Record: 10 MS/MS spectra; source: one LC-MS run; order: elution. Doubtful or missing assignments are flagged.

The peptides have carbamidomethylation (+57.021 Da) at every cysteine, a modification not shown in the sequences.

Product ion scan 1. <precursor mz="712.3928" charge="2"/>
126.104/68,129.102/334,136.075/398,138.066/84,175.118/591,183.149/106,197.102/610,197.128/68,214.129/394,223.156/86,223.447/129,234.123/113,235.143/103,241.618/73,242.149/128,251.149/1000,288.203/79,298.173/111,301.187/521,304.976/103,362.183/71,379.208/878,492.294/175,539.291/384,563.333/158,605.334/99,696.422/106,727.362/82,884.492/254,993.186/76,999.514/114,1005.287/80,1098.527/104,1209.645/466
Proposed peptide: GRPLDTSHIASIR as its M+1 isotope
Certainty: 99%
Matched intensity: 39%; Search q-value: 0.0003
Peak assignments:
m/z 175.12: y1
m/z 197.10: b2-NH3
m/z 214.13: b2
m/z 288.20: y2
m/z 539.29: b5
m/z 605.33: y11^2+
m/z 696.42: y6
m/z 727.36: b7
m/z 884.49: y8
m/z 999.51: y9
m/z 1209.65: y11

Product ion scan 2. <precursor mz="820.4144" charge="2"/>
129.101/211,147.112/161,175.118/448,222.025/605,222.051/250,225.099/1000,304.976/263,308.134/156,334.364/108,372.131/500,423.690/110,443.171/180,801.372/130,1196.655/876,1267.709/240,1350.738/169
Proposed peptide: SHM(ox)APVLALSTEPNR as its M+1 isotope
Certainty: 80%
Competing matches: another sequence or form - 20%
Peak assignments:
m/z 175.12: y1
m/z 225.10: b2
m/z 308.13: b3-CH4SO
m/z 372.13: b3
m/z 443.17: b4
m/z 1196.66: y11
m/z 1267.71: y12
m/z 1350.74: y13-CH4SO

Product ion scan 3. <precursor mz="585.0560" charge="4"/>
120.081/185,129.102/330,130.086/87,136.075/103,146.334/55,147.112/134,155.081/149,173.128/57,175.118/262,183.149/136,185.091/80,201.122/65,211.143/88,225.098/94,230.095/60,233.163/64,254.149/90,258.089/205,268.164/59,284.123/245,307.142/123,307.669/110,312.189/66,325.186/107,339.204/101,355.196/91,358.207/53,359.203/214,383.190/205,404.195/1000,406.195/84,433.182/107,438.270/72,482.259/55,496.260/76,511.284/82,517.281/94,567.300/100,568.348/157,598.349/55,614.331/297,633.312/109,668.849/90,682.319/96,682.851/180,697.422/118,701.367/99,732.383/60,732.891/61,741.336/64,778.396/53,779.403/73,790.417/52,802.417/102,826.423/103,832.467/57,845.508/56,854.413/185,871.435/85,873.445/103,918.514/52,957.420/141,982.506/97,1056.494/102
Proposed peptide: M(ox)ERPGPGIKPGEVVATSPLPCK as its M+1 isotope
Certainty: 85%
Competing matches: MERPGP(ox)GIKPGEVVATSPLPCK as its M+1 isotope - 5%; MERP(ox)GPGIKPGEVVATSPLPCK as its M+1 isotope - 5%
The fragments leave the site open.
Matched intensity: 55%; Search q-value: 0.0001
Peak assignments, taking the likeliest candidate:
m/z 129.10: y1-H2O
m/z 130.09: y1-NH3
m/z 147.11: y1
m/z 268.16: PGI internal
m/z 284.12: PGE internal
m/z 307.14: y2
m/z 307.67: y5^2+
m/z 325.19: GPGI internal
m/z 383.19: PGEV internal
m/z 404.20: y3
m/z 433.18: b3
m/z 482.26: PGEVV internal
m/z 517.28: y4
m/z 614.33: y5
m/z 633.31: b12^2+
m/z 668.85: y13-H2O^2+
m/z 682.85: b13^2+
m/z 701.37: y6
m/z 732.38: b14^2+
m/z 732.89: y14-H2O^2+
m/z 741.34: b7
m/z 779.40: precursor^3+
m/z 790.42: b8-CH4SO
m/z 802.42: y7
m/z 826.42: a8
m/z 854.41: b8
m/z 873.45: y8
m/z 918.51: b9-CH4SO
m/z 982.51: b9

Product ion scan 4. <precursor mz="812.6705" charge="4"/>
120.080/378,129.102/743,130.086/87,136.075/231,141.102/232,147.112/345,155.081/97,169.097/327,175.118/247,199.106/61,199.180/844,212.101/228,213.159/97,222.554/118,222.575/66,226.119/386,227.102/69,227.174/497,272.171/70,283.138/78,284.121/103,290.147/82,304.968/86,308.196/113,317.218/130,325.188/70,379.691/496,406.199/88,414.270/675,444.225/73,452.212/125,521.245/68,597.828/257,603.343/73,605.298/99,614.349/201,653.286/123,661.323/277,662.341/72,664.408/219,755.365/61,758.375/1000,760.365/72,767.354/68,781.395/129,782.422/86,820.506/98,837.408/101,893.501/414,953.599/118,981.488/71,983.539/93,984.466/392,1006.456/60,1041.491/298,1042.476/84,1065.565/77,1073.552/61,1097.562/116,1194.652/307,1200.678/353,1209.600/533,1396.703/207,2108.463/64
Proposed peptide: KHIAPAFQPPLPPTDGNALAPAGPEPPSQSSR as its M+2 isotope
Certainty: 90%
Matched intensity: 42%; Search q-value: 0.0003
Peak assignments:
m/z 120.08: imm. F
m/z 175.12: y1
m/z 226.12: PAG internal
m/z 284.12: GPE internal
m/z 308.20: PPL internal
m/z 379.69: y7^2+
m/z 444.23: PAFQ internal
m/z 452.21: PAGPE internal
m/z 521.25: y10^2+
m/z 603.34: PPLPPT internal
m/z 605.30: y12^2+
m/z 661.32: y6
m/z 758.38: y7
m/z 781.40: y16-NH3^2+
m/z 893.50: b8
m/z 983.54: b19^2+
m/z 984.47: y9
m/z 1041.49: y10
m/z 1200.68: b11
m/z 1209.60: y12

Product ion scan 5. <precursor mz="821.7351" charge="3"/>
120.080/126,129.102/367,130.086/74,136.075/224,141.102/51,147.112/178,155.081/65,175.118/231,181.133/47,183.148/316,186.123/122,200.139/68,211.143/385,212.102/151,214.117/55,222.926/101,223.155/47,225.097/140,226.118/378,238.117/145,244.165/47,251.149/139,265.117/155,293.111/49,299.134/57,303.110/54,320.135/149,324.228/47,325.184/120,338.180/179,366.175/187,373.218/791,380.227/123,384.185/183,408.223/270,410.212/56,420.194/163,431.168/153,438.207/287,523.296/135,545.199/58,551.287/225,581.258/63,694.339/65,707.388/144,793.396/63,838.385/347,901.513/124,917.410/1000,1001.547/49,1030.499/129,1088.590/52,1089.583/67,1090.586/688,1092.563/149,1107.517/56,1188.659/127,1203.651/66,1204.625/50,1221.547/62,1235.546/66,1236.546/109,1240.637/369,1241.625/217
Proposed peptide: MGNQPPGGVPGTQPLLPNSMDPTR as its M+2 isotope
Certainty: 90%
Matched intensity: 37%; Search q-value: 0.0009
Peak assignments:
m/z 175.12: y1
m/z 212.10: PGG internal
m/z 214.12: GGV internal
m/z 299.13: PNS internal
m/z 303.11: b3
m/z 324.23: PLL internal
m/z 325.18: LPN internal
m/z 373.22: y3
m/z 384.19: PGTQ internal
m/z 408.22: PPGGV internal
m/z 431.17: b4
m/z 545.20: PNSMD internal
m/z 838.39: b9
m/z 917.41: y8
m/z 1030.50: y9
m/z 1240.64: y11

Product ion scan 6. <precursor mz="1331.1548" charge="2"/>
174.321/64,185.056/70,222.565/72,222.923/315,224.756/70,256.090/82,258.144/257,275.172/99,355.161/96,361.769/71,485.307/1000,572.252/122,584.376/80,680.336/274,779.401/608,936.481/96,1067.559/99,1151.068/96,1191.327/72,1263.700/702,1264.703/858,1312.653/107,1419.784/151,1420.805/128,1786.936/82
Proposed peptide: DSASPSTSSFCLGVPVATSSHVPIQK as its M+2 isotope
Certainty: 60%
Competing matches: another sequence or form - 40%
Peak assignments:
m/z 185.06: b2-H2O
m/z 256.09: b3-H2O
m/z 258.14: y2-NH3
m/z 275.17: y2
m/z 485.31: y4
m/z 584.38: y5
m/z 1263.70: y12
m/z 1264.70: y12 isotope
m/z 1419.78: y14

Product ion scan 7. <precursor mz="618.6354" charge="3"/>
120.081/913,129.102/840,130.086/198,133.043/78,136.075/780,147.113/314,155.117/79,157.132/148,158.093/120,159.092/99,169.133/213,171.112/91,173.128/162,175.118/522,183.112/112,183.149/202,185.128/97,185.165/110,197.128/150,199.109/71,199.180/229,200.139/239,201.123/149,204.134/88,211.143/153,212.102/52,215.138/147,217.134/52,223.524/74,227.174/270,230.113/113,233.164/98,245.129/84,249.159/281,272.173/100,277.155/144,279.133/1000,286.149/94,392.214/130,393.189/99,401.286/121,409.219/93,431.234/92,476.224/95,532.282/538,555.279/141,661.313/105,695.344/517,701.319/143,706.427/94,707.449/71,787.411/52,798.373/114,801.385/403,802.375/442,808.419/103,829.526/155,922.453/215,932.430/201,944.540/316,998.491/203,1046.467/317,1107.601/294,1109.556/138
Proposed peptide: N(deam)GFRPLDMNLYTQQR
Certainty: 98%
Matched intensity: 33%; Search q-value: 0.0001
Peak assignments:
m/z 120.08: imm. F
m/z 136.08: imm. Y
m/z 158.09: y1-NH3
m/z 175.12: y1
m/z 286.15: y2-NH3
m/z 431.23: y3
m/z 476.22: b4
m/z 532.28: y4
m/z 695.34: y5
m/z 801.39: b7
m/z 932.43: b8
m/z 1046.47: b9

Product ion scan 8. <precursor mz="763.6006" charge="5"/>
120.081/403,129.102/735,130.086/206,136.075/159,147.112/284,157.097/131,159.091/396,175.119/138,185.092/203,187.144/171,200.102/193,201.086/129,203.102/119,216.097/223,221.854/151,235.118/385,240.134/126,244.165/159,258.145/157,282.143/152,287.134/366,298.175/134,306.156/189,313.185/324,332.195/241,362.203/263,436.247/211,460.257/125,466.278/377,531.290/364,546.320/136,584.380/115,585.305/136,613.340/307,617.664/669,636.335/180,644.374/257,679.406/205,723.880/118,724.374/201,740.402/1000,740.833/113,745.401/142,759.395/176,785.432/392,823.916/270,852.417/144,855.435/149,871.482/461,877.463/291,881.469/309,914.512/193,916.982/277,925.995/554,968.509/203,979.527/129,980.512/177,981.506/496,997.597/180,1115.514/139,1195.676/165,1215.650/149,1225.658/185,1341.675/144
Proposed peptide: TTIPHALLTWRPTSGEAEPPSPSAVSEKPLDAISQK as its M+2 isotope
Certainty: 90%
Matched intensity: 43%; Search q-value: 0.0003
Peak assignments:
m/z 129.10: y1-H2O
m/z 130.09: y1-NH3
m/z 147.11: y1
m/z 159.09: imm. W
m/z 185.09: b2-H2O
m/z 203.10: b2
m/z 258.15: y2-NH3
m/z 282.14: PPS internal
m/z 298.18: b3-H2O
m/z 306.16: PHA internal
m/z 362.20: y3
m/z 436.25: y8^2+
m/z 546.32: y5
m/z 585.31: y17^3+
m/z 617.66: y18^3+
m/z 785.43: y15^2+
m/z 871.48: y8
m/z 877.46: y17^2+
m/z 881.47: b16^2+
m/z 916.98: b17^2+
m/z 926.00: y18^2+
m/z 981.51: b18^2+
m/z 1215.65: y11

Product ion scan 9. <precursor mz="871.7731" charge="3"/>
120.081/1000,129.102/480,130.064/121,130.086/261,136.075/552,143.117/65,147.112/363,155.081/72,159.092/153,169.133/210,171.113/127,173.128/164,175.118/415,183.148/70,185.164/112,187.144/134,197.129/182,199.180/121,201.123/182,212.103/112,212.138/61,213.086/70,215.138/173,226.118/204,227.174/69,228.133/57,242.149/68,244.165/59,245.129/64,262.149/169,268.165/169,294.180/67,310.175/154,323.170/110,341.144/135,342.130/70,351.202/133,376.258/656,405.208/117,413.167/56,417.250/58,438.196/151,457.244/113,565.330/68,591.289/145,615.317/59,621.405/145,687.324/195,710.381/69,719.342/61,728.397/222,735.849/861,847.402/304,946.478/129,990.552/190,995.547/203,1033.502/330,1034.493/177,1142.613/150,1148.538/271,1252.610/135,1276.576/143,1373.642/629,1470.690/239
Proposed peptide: LTGPPVYPVAFPPQDSVQQWTER as its M+1 isotope
Certainty: 99%
Matched intensity: 66%; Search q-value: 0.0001
Peak assignments:
m/z 120.08: imm. F
m/z 136.08: imm. Y
m/z 143.12: VA-CO internal
m/z 155.08: GP internal
m/z 159.09: imm. W
m/z 171.11: VA internal
m/z 175.12: y1
m/z 187.14: a2
m/z 197.13: b2-H2O
m/z 215.14: b2
m/z 226.12: PQ internal
m/z 228.13: VQ internal
m/z 244.17: a3
m/z 245.13: FP internal
m/z 268.17: PVA internal
m/z 294.18: PPV internal
m/z 323.17: PPQ internal
m/z 341.14: PQD internal
m/z 351.20: b4-H2O
m/z 405.21: y3
m/z 438.20: PPQD internal
m/z 457.24: PPVY internal
m/z 565.33: b6
m/z 591.29: y4
m/z 687.32: y11^2+
m/z 710.38: b7-H2O
m/z 719.34: y5
m/z 728.40: b7
m/z 735.85: y12^2+
m/z 847.40: y6
m/z 946.48: y7
m/z 995.55: b10
m/z 1033.50: y8
m/z 1142.61: b11
m/z 1148.54: y9
m/z 1276.58: y10
m/z 1373.64: y11
m/z 1470.69: y12

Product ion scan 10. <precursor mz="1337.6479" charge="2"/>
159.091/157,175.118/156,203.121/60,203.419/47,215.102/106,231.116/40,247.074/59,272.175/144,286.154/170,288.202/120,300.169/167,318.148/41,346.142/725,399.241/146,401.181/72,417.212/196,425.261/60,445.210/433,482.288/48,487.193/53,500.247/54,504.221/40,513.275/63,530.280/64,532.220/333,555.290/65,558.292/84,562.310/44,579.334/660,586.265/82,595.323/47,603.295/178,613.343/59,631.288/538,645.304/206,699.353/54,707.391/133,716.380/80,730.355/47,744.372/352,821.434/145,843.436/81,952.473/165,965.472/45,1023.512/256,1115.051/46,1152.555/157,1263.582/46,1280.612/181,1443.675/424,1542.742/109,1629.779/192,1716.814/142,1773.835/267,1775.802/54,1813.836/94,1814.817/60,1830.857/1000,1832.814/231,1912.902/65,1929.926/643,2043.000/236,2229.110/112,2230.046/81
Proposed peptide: VDMVWIVGGSSVYQEAMNQPGHLR as its M+1 isotope
Certainty: 99%
Matched intensity: 84%; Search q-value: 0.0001
Peak assignments:
m/z 159.09: imm. W
m/z 175.12: y1
m/z 203.12: MV-CO internal
m/z 215.10: b2
m/z 231.12: MV internal
m/z 247.07: DM internal
m/z 272.18: WI-CO internal
m/z 286.15: VW internal
m/z 288.20: y2
m/z 300.17: WI internal
m/z 318.15: a3
m/z 346.14: b3
m/z 399.24: VWI internal
m/z 425.26: y3
m/z 445.21: b4
m/z 530.28: MVWI internal
m/z 532.22: DMVW internal
m/z 562.31: y5-NH3
m/z 579.33: y5
m/z 603.30: a5
m/z 631.29: b5
m/z 707.39: y6
m/z 716.38: a6
m/z 744.37: b6
m/z 821.43: y7
m/z 843.44: b7
m/z 952.47: y8
m/z 1023.51: y9
m/z 1115.05: y20^2+
m/z 1152.56: y10
m/z 1263.58: y11-NH3
m/z 1280.61: y11
m/z 1443.68: y12
m/z 1542.74: y13
m/z 1629.78: y14
m/z 1716.81: y15
m/z 1773.84: y16
m/z 1813.84: y17-NH3
m/z 1830.86: y17
m/z 1912.90: y18-NH3
m/z 1929.93: y18
m/z 2043.00: y19

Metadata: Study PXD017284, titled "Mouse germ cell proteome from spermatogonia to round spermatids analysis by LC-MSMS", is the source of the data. Organism: Mus musculus. Experimental condition: material: male germ cells; fraction: fraction 4. Digestion was done with trypsin. Fragmentation: HCD; instrument: Q Exactive HF.